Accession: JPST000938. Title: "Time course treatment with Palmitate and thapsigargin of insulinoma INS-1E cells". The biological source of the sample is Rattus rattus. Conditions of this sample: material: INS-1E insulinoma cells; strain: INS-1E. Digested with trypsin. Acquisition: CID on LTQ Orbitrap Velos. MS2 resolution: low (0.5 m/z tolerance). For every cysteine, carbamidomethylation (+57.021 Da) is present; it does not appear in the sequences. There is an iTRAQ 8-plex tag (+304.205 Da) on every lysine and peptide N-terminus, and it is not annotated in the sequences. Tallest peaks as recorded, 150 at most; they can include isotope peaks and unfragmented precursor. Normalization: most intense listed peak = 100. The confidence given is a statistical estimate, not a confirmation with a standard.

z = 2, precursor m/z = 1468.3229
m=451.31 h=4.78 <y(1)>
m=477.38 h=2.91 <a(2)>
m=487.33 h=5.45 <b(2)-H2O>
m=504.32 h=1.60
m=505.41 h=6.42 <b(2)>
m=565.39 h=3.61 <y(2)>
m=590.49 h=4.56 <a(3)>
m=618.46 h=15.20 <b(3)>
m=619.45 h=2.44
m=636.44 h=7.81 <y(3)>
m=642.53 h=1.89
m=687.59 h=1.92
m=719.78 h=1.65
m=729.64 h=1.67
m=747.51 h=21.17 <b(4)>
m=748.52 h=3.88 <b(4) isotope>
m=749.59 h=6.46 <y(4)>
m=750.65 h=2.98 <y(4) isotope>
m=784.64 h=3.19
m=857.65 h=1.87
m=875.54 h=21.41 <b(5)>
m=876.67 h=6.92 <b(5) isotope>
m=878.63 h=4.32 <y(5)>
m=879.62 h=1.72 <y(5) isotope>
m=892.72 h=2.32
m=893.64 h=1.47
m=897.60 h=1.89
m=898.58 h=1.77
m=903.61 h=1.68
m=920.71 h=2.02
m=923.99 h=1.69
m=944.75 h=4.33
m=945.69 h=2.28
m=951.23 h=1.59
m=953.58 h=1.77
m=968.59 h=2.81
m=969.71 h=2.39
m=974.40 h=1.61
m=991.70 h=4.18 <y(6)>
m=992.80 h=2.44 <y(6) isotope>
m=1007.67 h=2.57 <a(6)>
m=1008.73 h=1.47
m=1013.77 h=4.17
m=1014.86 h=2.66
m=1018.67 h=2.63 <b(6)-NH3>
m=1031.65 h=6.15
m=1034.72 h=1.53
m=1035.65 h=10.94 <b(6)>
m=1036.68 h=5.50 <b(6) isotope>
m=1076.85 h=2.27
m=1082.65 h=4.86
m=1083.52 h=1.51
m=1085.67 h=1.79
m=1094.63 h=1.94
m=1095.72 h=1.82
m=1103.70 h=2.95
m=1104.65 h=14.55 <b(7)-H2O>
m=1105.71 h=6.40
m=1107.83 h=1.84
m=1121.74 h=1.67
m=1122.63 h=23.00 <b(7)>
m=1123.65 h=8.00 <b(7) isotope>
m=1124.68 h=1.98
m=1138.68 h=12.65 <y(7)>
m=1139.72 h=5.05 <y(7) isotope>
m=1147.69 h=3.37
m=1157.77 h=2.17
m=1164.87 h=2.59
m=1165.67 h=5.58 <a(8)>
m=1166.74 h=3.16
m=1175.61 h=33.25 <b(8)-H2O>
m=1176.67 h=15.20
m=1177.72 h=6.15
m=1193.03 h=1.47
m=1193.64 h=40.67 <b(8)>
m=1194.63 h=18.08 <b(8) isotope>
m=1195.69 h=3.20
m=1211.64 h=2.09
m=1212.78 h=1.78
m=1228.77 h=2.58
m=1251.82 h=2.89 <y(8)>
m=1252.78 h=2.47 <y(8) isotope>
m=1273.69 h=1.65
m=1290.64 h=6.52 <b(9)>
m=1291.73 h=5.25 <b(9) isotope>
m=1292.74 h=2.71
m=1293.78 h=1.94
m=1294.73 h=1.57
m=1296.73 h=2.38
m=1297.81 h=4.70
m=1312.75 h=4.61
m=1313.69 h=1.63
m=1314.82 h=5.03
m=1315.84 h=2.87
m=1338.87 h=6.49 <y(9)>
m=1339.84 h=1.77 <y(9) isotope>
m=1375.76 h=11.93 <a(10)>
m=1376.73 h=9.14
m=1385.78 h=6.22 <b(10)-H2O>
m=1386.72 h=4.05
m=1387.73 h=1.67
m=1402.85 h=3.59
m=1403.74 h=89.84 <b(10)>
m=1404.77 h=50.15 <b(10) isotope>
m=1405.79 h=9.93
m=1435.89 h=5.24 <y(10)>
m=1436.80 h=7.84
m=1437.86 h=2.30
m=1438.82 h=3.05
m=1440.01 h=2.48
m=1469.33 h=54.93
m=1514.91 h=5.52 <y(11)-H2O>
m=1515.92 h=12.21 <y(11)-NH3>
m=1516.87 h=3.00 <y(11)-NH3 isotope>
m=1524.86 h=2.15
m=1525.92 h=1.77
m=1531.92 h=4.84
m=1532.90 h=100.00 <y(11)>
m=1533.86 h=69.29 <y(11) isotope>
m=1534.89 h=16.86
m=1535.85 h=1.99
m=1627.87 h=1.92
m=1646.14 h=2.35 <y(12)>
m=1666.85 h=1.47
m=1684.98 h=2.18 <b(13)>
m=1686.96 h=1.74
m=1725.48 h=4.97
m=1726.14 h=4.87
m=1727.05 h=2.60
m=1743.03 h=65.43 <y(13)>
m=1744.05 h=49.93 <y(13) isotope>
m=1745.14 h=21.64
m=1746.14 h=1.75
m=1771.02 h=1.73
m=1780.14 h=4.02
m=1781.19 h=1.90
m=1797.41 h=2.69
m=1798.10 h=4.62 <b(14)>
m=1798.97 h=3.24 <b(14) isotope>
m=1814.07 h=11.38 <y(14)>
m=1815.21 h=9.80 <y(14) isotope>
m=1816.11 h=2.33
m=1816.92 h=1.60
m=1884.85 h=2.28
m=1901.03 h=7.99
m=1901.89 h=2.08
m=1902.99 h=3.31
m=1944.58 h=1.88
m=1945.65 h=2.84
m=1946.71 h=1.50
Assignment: SLIEQCSAPLPPSIFLELANK
Estimated probability: 99%
PTMs: only the fixed ones
Chemical formula: C119[13C]14H219N31[15N]2O38S
Theoretical neutral mass: 2934.6350 Da
Precursor error: -1.3 ppm
Backbone bonds with an ion: 19 of 20
Order not fixed by the main ion series: S1-L2